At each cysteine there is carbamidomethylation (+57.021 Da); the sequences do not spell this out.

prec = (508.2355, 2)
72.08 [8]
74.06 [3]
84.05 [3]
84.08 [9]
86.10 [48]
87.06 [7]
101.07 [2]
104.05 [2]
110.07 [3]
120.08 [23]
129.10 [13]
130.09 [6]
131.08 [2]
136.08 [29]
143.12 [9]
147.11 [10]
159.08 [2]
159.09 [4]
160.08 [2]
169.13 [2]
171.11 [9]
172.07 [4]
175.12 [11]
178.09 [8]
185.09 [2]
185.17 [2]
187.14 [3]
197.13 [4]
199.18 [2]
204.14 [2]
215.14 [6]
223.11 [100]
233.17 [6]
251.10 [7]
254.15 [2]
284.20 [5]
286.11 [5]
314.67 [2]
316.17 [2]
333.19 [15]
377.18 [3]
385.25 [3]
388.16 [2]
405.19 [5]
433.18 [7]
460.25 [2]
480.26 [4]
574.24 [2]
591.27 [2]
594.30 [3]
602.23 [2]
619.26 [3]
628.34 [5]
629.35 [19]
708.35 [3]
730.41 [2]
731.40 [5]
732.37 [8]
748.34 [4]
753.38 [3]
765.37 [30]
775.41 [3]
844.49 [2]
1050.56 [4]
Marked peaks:
- 84.08: K-NH3 immonium
- 87.06: N immonium
- 120.08: F immonium
- 129.10: y1-H2O
- 130.09: y1-NH3
- 136.08: Y immonium
- 147.11: y1
- 159.09: W immonium
- 172.07: internal-GN
- 223.11: a2
- 251.10: b2
- 286.11: internal-GNN
- 316.17: y2-NH3
- 333.19: y2
- 433.18: internal-GNNF
- 480.26: y3
- 594.30: y4
- 708.35: y5
- 748.34: y6-NH3
- 765.37: y6
Candidate peptides:
  SYGNNFWK | 99%
Modifications: none; Precursor error: +0.5 ppm; Explained intensity: 56%; Cleavages seen: 6 of 7; Protein match: Fatty acid synthase subunit alpha (SMACR_00841, A0A8S8ZM27); Protein positions: 1035-1042; Order not shown by the fragments: S1-Y2

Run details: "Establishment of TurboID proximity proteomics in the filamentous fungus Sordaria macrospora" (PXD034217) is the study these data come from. Species of origin: Sordaria macrospora. The sample: material: mycelium; medium: Sordaria Westergaard's medium with 50 nM biotin and 40 mg/L arginine; time: 4 days growth; treatment: biotin boost 10 µM, 30 min; extract: biotin affinity purification (Strep-Tactin). Enzymatic digestion was performed using trypsin. The instrument used was Q Exactive HF. Fragment m/z values are singly charged equivalents where a charge could be assigned, and as recorded otherwise.